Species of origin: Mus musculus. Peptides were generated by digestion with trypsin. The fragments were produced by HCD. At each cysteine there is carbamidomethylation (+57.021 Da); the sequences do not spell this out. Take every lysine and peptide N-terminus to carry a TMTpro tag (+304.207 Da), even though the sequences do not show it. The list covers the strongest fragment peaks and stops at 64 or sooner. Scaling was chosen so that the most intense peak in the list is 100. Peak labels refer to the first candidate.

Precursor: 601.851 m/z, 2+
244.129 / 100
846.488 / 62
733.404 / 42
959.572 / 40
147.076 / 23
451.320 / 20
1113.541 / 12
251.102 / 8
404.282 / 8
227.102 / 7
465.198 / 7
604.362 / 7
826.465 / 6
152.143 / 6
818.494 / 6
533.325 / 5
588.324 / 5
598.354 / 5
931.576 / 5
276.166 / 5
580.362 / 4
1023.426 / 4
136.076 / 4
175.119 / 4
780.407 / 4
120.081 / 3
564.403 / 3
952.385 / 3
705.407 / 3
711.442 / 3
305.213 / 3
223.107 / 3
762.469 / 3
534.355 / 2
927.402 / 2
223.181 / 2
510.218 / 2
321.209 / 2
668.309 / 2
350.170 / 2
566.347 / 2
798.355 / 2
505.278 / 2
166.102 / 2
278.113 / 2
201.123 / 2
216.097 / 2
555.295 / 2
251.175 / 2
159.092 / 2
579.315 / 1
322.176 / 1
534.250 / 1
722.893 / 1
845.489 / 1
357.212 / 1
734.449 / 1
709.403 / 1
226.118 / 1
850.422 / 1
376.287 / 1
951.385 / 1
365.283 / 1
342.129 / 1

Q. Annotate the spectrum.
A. y1 at 147.08, y2 at 244.13, y3 at 357.21, b1 at 404.28, b2 at 533.33, b3 at 604.36, b4 at 733.40, b5 at 846.49, b6 at 959.57, y2-18 at 226.12, y2-17 at 227.10, a1 at 376.29, a4 at 705.41, a5 at 818.49, a6 at 931.58, cleaved tag at 305.21

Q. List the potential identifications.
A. VEAELLPQ, confident, 99%